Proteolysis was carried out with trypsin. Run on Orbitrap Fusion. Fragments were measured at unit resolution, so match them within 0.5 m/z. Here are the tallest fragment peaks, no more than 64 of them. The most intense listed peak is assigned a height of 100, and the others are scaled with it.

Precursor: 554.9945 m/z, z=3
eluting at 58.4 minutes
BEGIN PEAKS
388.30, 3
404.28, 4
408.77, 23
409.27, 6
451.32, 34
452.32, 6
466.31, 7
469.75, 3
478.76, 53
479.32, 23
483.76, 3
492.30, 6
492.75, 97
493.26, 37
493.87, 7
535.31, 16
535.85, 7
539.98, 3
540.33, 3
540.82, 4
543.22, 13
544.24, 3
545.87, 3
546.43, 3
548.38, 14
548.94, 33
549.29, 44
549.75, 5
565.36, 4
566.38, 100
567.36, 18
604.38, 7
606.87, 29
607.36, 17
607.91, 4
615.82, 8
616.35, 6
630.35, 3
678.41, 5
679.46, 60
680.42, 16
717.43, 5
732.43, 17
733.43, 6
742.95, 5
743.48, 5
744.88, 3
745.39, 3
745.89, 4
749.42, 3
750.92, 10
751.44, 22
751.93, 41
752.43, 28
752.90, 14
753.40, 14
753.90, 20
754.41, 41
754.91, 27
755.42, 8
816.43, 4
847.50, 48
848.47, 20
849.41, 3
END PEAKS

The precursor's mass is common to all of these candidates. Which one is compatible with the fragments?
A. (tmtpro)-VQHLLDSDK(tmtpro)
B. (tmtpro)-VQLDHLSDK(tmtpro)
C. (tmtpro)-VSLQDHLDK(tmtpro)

C
Matched b and y ions stand at 6 for A, 7 for B and 14 for C.

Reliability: confident, 99%
Peak assignments:
451.32 → y1
566.38 → y2
679.46 → y3
816.43 → y4
408.77 → y4++
466.31 → y5++
630.35 → y8++
404.28 → b1
604.38 → b3
732.43 → b4
847.50 → b5
492.75 → b6++
606.87 → b8++
548.38 → y2-H2O
452.32 → y1 13C
567.36 → y2 13C
680.42 → y3 13C
733.43 → b4 13C
848.47 → b5 13C